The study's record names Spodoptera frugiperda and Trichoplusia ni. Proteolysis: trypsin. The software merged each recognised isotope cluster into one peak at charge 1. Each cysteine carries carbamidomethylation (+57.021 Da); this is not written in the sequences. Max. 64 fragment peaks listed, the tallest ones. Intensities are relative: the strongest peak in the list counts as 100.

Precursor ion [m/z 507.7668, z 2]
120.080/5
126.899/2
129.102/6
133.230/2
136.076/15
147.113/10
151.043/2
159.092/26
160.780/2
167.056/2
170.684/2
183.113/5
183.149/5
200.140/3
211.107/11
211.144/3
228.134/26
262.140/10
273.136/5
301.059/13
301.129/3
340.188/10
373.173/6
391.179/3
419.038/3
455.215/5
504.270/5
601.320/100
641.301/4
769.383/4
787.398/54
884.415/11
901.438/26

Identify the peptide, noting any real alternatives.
{"INWPLEDK": "99%"}

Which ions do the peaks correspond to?
129.102 → y1-H2O
147.113 → y1
159.092 → imm(W)
183.149 → internal PL-CO
200.140 → a2
211.107 → b2-NH3
211.144 → internal PL
228.134 → b2
262.140 → y2
273.136 → internal NW-CO
301.129 → internal NW
340.188 → internal PLE
373.173 → y3-H2O
391.179 → y3
455.215 → internal PLED
504.270 → y4
601.320 → y5
769.383 → y6-H2O
787.398 → y6
884.415 → y7-NH3
901.438 → y7

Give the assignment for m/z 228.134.
The peak at m/z 228.134 is assigned to b2, which represents the first 2 residues (IN), charge 1+.

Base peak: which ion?
Identity of m/z 601.320: y5 - the last 5 residues (PLEDK), charge 1+.

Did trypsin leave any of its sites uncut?
No missed sites.